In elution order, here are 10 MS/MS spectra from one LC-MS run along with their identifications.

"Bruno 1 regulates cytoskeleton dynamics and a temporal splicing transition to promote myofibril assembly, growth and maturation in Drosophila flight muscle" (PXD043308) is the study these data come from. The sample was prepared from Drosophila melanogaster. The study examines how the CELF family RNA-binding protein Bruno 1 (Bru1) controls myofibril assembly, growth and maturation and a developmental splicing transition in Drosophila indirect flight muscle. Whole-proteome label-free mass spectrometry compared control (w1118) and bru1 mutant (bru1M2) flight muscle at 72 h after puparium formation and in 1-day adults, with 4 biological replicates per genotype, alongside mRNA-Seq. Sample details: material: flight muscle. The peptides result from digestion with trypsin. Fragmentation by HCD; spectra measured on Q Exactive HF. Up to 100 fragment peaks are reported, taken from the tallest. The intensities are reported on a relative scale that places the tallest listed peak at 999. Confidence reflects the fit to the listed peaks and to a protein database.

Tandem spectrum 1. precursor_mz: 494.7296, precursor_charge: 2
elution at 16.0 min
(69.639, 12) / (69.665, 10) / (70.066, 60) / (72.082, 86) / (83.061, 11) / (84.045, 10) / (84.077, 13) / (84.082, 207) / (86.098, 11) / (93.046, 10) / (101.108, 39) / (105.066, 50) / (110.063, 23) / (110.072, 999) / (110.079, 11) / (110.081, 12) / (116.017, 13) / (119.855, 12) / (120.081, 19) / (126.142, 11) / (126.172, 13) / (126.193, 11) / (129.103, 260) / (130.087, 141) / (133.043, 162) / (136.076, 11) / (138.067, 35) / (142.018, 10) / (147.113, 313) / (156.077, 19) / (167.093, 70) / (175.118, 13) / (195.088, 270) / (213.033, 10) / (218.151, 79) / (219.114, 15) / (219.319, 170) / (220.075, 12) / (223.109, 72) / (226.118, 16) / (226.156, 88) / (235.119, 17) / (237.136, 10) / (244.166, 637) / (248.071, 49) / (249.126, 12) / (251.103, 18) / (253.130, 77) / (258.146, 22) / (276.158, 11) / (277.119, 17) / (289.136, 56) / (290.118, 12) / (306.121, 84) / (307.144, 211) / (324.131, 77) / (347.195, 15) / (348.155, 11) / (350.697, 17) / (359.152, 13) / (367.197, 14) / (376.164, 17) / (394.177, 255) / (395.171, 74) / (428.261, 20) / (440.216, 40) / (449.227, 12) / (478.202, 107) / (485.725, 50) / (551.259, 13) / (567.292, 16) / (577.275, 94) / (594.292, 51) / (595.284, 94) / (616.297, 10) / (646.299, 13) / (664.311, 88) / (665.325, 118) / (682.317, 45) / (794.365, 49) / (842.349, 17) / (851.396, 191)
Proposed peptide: HGEATVSC[Carbamidomethyl]K
Chance of being right: 0.99
Explained intensity: 69% | Cleavages seen: 7 of 8 | Measured neutral mass: 987.445 Da
Identified fragments:
ion	m/z
y1	147.113
y2	307.144
y3	394.177
y5	594.292
y6	665.325
y8	851.396
b2	195.088
b3	324.131
b4	395.171
b6	595.284
b7	682.317
b8	842.349
y1-H2O	129.103
y1-NH3	130.087
y2-H2O	289.136
y2-NH3	290.118
y3-H2O	376.164
b3-H2O	306.121
b5-H2O	478.202
b6-H2O	577.275
b7-H2O	664.311
a2	167.093
a6	567.292
prec-H2O 2+	485.725
internal SC[Carbamidomethyl]-CO	220.075
internal SC[Carbamidomethyl]	248.071
immonium V	72.082
immonium E-H2O	84.045
immonium K-NH3	84.082
immonium K	101.108
immonium H	110.072
immonium C(cam)	133.043

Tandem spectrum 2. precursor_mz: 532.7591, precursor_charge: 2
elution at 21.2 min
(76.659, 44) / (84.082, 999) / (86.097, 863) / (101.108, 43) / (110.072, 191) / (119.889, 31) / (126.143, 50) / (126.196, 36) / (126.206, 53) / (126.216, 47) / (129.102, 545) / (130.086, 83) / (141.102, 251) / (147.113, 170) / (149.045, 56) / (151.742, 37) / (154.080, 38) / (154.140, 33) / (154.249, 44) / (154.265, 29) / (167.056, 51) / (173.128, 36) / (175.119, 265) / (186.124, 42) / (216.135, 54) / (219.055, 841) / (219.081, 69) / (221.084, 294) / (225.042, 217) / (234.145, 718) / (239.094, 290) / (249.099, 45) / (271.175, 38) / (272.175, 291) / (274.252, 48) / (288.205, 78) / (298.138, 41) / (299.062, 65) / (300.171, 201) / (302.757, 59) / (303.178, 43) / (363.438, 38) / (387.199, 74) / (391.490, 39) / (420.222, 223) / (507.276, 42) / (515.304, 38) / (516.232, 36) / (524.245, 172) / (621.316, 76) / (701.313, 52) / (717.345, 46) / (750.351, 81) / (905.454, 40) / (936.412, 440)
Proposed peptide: KGEENAFNR
Chance of being right: 0.90
Explained intensity: 25% | Cleavages seen: 6 of 8 | Species: Drosophila melanogaster | Measured neutral mass: 1063.504 Da
Identified fragments:
ion	m/z
y1	175.119
y4	507.276
y5	621.316
y6	750.351
y8	936.412
b2	186.124
b3-NH3	298.138
a1	101.108
prec-NH3 2+	524.245
immonium K-NH3	84.082

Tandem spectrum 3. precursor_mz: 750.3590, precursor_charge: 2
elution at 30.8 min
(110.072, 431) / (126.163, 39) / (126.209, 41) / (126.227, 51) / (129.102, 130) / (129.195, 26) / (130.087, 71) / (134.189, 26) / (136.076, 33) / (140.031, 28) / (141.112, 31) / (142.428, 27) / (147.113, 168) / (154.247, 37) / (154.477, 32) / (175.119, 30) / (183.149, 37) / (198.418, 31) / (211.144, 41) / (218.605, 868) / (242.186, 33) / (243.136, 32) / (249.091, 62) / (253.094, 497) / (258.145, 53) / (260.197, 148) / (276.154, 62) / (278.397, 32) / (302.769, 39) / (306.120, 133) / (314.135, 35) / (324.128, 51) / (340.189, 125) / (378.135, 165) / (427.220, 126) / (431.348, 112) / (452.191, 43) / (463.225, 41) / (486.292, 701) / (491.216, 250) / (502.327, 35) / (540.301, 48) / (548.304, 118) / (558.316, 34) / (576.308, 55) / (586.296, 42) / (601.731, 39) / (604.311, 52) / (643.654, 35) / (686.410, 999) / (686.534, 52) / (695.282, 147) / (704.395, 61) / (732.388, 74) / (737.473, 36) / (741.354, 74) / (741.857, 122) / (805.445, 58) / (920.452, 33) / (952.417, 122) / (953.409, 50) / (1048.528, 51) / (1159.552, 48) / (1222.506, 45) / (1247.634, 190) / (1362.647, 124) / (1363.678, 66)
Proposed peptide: HDAQQDTGVSSNLK
Chance of being right: 0.99
Explained intensity: 38% | Cleavages seen: 9 of 13 | Species: Drosophila melanogaster | Measured neutral mass: 1498.703 Da
Identified fragments:
ion	m/z
y1	147.113
y2	260.197
y5	548.304
y7	704.395
y8	805.445
y10	1048.528
y12	1247.634
y13	1362.647
b2	253.094
b3	324.128
b4	452.191
b6	695.282
b9	952.417
y1-H2O	129.102
y1-NH3	130.087
y2-H2O	242.186
y11-NH3	1159.552
b3-H2O	306.120
b12-H2O	1222.506
prec-H2O 2+	741.354
prec-NH3 2+	741.857
internal TGV	258.145
immonium H	110.072

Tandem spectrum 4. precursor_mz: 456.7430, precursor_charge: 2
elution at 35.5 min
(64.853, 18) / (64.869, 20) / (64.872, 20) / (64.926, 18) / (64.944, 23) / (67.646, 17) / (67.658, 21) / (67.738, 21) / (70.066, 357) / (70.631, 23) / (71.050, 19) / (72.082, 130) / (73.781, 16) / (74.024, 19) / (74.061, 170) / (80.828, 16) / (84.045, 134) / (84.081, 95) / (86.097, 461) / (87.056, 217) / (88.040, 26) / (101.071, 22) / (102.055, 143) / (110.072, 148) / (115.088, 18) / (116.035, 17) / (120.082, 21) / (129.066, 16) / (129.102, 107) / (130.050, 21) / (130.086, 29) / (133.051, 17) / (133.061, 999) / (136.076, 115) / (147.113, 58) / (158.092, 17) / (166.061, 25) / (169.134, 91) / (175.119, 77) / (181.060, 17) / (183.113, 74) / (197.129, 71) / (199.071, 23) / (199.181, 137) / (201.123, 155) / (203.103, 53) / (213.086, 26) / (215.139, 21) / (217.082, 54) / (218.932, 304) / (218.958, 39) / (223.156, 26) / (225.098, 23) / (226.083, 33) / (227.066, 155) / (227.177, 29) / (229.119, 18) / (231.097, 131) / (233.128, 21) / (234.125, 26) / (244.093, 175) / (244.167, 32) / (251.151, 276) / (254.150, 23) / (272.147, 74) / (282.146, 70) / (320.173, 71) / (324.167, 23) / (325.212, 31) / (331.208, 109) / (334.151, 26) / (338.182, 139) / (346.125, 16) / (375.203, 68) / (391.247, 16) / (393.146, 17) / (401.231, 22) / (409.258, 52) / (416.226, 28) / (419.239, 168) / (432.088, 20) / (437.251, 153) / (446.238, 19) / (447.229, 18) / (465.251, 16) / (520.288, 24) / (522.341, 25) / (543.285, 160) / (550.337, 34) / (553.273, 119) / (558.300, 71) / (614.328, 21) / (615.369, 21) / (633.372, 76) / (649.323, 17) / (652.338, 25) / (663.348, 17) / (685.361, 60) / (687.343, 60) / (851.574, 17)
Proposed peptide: LHSVITEN
Chance of being right: 0.90
Explained intensity: 48% | Cleavages seen: 5 of 7 | Measured neutral mass: 911.471 Da
Identified fragments:
ion	m/z
y1	133.061
b2	251.151
b3	338.182
b4	437.251
b5	550.337
y1-NH3	116.035
y2-H2O	244.093
y3-NH3	346.125
b3-H2O	320.173
b4-H2O	419.239
b6-H2O	633.372
a2	223.156
a4	409.258
a5	522.341
internal HSV	324.167
immonium V	72.082
immonium T	74.061
immonium E-H2O	84.045
immonium L/I	86.097
immonium N	87.056
immonium E	102.055
immonium H	110.072

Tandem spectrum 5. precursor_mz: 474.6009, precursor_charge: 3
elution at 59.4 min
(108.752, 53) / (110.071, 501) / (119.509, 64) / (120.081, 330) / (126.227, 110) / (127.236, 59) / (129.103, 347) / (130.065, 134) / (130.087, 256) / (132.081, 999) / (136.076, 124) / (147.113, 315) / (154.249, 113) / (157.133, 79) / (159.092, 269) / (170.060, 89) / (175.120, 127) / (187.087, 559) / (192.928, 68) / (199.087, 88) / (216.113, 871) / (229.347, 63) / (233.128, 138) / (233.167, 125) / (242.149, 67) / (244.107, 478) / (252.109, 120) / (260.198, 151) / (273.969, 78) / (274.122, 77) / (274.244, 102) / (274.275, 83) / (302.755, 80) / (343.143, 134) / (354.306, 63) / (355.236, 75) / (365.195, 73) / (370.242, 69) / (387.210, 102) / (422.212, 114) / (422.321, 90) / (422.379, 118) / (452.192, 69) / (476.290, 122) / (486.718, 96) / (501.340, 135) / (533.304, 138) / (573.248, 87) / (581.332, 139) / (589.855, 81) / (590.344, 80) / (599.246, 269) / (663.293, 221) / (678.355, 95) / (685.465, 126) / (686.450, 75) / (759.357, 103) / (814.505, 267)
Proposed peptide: GWLNHEAILQLK
Chance of being right: 0.99
Explained intensity: 44% | Cleavages seen: 8 of 11 | Measured neutral mass: 1420.781 Da
Identified fragments:
ion	m/z
y1	147.113
y2	260.198
y4	501.340
y6	685.465
y7	814.505
y8 2+	476.290
y9 2+	533.304
y10 2+	589.855
b2	244.107
y1-H2O	129.103
y1-NH3	130.087
y10-NH3 2+	581.332
a2	216.113
internal ILQ	355.236
internal LNH	365.195
internal NHEA	452.192
immonium H	110.071
immonium W	159.092

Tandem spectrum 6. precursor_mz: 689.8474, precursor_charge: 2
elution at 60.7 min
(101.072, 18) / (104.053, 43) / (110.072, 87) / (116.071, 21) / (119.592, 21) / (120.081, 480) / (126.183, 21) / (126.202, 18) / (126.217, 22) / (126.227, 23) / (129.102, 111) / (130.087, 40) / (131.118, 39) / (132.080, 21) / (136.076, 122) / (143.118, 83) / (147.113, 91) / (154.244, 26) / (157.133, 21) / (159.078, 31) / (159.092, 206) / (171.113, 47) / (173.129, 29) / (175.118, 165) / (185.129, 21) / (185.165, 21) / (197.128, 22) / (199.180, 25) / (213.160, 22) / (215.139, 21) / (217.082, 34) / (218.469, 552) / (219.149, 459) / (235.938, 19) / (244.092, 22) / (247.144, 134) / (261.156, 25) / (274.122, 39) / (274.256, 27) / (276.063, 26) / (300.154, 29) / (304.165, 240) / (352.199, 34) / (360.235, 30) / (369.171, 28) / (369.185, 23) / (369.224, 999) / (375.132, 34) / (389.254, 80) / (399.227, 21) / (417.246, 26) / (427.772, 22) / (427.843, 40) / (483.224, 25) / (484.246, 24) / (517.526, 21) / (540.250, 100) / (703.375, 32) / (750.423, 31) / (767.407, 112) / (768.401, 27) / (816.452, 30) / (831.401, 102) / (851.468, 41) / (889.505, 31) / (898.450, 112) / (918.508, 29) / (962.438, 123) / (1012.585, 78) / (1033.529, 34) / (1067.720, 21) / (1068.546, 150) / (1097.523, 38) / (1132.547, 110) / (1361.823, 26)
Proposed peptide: FVGLMSM[Oxidation]IDPPR
Chance of being right: 0.98
Explained intensity: 55% | Cleavages seen: 7 of 11 | Measured neutral mass: 1377.680 Da
Identified fragments:
ion	m/z
y1	175.118
y3	369.224
y4	484.246
y7	831.401
y8	962.438
y10	1132.547
b2	247.144
b3	304.165
b4	417.246
y3-NH3	352.199
y7-CH4SO	767.407
y10-CH4SO	1068.546
a2	219.149
a4	389.254
internal GL-CO	143.118
internal GL	171.113
immonium M	104.053
immonium F	120.081

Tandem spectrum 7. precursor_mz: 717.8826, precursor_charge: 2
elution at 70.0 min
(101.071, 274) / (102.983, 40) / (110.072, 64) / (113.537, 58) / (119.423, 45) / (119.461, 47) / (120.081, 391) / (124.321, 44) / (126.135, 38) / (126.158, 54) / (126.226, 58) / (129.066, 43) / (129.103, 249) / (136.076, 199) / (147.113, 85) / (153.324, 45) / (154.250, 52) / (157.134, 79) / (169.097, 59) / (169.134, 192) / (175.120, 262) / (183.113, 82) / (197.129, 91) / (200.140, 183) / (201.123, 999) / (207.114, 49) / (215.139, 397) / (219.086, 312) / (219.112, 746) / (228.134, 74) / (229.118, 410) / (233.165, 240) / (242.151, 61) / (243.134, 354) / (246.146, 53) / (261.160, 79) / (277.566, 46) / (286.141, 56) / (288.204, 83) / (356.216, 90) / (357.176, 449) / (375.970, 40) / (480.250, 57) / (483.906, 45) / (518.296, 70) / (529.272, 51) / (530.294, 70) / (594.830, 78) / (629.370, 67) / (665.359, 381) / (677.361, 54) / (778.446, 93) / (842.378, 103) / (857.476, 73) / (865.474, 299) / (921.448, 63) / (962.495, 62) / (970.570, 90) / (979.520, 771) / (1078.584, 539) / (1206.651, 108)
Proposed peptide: DIQVNSIFTELR
Chance of being right: 0.99
Explained intensity: 64% | Cleavages seen: 9 of 11 | Measured neutral mass: 1433.751 Da
Identified fragments:
ion	m/z
y1	175.120
y2	288.204
y4	518.296
y5	665.359
y6	778.446
y7	865.474
y8	979.520
y9	1078.584
y10	1206.651
b2	229.118
b3	357.176
y8-NH3	962.495
y10-H2O 2+	594.830
a2	201.123
internal QV-CO	200.140
internal EL-CO	215.139
internal QV	228.134
internal IF-CO	233.165
internal IQ	242.151
internal EL	243.134
internal IF	261.160
immonium Q	101.071
immonium F	120.081

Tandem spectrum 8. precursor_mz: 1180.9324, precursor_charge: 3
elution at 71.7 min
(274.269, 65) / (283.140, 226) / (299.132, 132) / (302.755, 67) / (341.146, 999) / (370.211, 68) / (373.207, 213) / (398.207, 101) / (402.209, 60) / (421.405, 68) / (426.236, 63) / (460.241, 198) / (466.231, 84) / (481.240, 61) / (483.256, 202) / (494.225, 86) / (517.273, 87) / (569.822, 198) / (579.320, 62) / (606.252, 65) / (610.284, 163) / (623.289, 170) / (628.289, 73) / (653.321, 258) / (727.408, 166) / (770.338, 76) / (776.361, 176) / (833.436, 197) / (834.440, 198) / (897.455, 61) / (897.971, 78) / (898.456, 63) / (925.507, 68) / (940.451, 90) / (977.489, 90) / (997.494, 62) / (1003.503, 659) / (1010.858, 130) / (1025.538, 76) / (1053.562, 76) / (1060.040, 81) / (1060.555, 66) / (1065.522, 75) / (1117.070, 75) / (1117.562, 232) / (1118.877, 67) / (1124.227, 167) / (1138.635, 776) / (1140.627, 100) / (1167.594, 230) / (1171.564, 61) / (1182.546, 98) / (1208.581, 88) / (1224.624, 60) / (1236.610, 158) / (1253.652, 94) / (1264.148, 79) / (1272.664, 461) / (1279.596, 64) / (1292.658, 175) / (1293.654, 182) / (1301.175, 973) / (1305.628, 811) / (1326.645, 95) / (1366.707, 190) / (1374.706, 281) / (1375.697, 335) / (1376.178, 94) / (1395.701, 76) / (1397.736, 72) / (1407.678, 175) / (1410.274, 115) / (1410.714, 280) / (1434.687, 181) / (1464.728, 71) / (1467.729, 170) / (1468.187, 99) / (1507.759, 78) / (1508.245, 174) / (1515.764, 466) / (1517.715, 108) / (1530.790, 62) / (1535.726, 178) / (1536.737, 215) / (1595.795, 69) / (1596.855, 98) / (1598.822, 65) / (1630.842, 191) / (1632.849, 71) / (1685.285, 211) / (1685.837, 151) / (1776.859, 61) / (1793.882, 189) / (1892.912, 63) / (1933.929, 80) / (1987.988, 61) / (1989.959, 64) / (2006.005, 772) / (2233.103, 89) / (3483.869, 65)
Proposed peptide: GLPENPNAFGPLTNLPDYTYLDGRPTPLGANQK
Chance of being right: 0.99
Explained intensity: 50% | Cleavages seen: 17 of 32 | Species: Drosophila melanogaster | Measured neutral mass: 3539.775 Da
Identified fragments:
ion	m/z
y5	517.273
y7	727.408
y9	925.507
y11	1138.635
y11 2+	569.822
y12	1253.652
y15	1630.842
y16 2+	897.455
y18	2006.005
y18 2+	1003.503
y19 2+	1060.040
y20	2233.103
y20 2+	1117.070
y21 2+	1167.594
y23 2+	1272.664
y24 2+	1301.175
y25 2+	1374.706
y28 2+	1515.764
y31 2+	1685.837
y31 3+	1124.227
b9	940.451
b16	1632.849
b26 2+	1407.678
y12-NH3	1236.610
y16-NH3	1776.859
y18-H2O	1987.988
y23-NH3 2+	1264.148
y24-NH3 2+	1292.658
b5-NH3	494.225
b8-NH3	776.361
b18-H2O	1892.912
internal PNA	283.140
internal PEN	341.146
internal PLTN	426.236

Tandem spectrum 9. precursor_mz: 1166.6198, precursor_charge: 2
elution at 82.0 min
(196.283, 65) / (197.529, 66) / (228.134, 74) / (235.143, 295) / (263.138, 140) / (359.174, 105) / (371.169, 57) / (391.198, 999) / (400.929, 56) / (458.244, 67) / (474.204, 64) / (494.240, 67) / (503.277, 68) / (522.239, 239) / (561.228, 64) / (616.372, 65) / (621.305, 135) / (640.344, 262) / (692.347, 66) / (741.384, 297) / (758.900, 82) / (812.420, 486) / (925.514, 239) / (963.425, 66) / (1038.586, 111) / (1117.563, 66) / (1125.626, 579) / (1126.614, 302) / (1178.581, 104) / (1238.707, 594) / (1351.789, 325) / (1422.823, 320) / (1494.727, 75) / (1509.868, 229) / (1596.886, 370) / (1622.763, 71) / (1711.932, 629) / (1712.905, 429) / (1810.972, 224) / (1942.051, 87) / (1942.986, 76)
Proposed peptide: YVQMVDSSAIISLIATHLQDK
Chance of being right: 0.99
Explained intensity: 81% | Cleavages seen: 16 of 20 | Species: Drosophila melanogaster | Measured neutral mass: 2331.225 Da
Identified fragments:
ion	m/z
y4	503.277
y5	640.344
y6	741.384
y7	812.420
y8	925.514
y9	1038.586
y10	1125.626
y11	1238.707
y12	1351.789
y13	1422.823
y14	1509.868
y15	1596.886
y16	1711.932
y17	1810.972
y18	1942.051
b2	263.138
b3	391.198
b4	522.239
b5	621.305
b9-H2O	963.425
a2	235.143
a4	494.240
internal VQ	228.134
internal VQM	359.174
internal VQMV	458.244
internal QMVD	474.204

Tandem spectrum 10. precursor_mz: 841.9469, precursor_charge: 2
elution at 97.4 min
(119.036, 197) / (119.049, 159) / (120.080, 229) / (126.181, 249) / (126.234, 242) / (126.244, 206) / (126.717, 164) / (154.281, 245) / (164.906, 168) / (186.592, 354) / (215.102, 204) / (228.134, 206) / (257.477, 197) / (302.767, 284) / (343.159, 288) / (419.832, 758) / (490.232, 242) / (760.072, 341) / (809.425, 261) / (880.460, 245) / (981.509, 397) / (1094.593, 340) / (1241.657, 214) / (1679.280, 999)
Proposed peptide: VDLNFLTAIAEMFAK
Chance of being right: 0.90
Explained intensity: 34% | Cleavages seen: 6 of 14 | Species: Drosophila melanogaster | Measured neutral mass: 1681.879 Da
Identified fragments:
ion	m/z
y7	809.425
y8	880.460
y9	981.509
y10	1094.593
y11	1241.657
b2	215.102
internal DLN	343.159
internal DLNF	490.232
immonium F	120.080